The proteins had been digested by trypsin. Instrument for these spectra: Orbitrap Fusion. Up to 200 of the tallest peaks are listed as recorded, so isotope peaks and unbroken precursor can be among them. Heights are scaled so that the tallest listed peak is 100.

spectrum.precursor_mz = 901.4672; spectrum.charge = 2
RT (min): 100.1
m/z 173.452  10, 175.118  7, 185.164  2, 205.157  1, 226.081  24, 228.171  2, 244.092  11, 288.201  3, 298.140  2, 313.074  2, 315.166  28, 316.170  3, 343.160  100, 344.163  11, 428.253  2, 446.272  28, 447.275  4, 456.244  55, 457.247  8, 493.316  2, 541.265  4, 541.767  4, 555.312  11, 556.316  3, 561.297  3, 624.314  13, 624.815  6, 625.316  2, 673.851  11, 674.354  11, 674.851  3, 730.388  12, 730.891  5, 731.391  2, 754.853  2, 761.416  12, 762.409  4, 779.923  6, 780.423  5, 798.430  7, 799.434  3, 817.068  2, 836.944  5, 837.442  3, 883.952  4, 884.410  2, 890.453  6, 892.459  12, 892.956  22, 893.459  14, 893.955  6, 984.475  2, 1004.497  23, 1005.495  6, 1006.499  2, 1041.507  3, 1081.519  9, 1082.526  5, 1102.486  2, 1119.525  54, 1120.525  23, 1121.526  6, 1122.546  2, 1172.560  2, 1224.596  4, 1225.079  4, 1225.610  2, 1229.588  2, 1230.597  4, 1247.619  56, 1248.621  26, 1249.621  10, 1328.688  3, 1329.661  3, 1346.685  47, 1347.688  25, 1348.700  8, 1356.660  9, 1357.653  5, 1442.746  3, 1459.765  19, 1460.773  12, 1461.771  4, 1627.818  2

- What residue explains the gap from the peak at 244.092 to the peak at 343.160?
  The gap comes to 99.068. The residue that fits is valine (V), residue mass 99.068.

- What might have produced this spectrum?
  [+42.0106]-SNVIVKDNESLDSALR (prob. 99%)

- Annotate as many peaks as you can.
  343.160,b3
1247.619,y11
456.244,b4
1119.525,y10
1346.685,y12
446.272,y4
315.166,a3
1248.621,y11 isotope
1347.688,y12 isotope
226.081,b2-18
1120.525,y10 isotope
1004.497,y9
892.956,prec-17^2
1459.765,y13
893.459,prec-17^2 isotope
624.314,y11^2
761.416,y7
892.459,prec-18^2
1460.773,y13 isotope
730.388,y13^2
674.354,y12^2 isotope
555.312,b5
344.163,b3 isotope
673.851,y12^2
244.092,b2
1249.621,y11 2nd isotope
1356.660,b12
457.247,b4 isotope
1348.700,y12 2nd isotope
798.430,b7
175.118,y1
1005.495,y9 isotope
893.955,prec-17^2 2nd isotope
890.453,y8
1121.526,y10 2nd isotope
779.923,y14^2
624.815,y11^2 isotope
780.423,y14^2 isotope
1357.653,b12 isotope
836.944,y15^2
730.891,y13^2 isotope
1461.771,y13 2nd isotope
1224.596,b11-17
1230.597,y11-17
447.275,y4 isotope
316.170,a3 isotope
1442.746,y13-17
799.434,b7 isotope
556.316,b5 isotope
837.442,y15^2 isotope
1329.661,y12-17
561.297,y5
674.851,y12^2 2nd isotope
288.201,y2
1225.610,b11-17 isotope
228.171,internal VK
625.316,y11^2 2nd isotope
1627.818,b15
1006.499,y9 2nd isotope
731.391,y13^2 2nd isotope